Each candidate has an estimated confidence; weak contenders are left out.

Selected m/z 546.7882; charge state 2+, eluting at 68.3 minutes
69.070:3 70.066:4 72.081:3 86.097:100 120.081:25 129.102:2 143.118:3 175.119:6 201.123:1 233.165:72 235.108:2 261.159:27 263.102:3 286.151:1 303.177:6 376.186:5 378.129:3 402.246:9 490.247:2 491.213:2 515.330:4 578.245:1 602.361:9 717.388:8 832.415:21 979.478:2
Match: IFDDSLVQR
How sure: 0.99
Modified residues: none; Calculated mass: 1091.5611 Da; Precursor error: +0.7 ppm; Matched intensity: 97%; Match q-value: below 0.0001; Protein: Alpha-amylase (CNAG_03146, J9VPG5); Order not shown by the fragments: none
Assigned peaks: {"immonium V": 72.081, "immonium L/I": 86.097, "immonium F": 120.081, "y1": 175.119, "SL internal": 201.123, "a2": 233.165, "FD-CO internal": 235.108, "b2": 261.159, "FD internal": 263.102, "y2-NH3": 286.151, "y2": 303.177, "b3": 376.186, "FDD internal": 378.129, "y3": 402.246, "y8++": 490.247, "b4": 491.213, "y4": 515.330, "b5": 578.245, "y5": 602.361, "y6": 717.388, "y7": 832.415, "y8": 979.478}

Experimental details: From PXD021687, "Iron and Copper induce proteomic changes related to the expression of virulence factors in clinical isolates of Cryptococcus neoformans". The sample originates from Cryptococcus neoformans VNI. Sample details: strain: clinical isolate 2807 (VNI); material: cytoplasmic protein extract of yeast cells; medium: minimal medium. Protease used: trypsin. Tandem mass spectra were obtained on Q Exactive HF.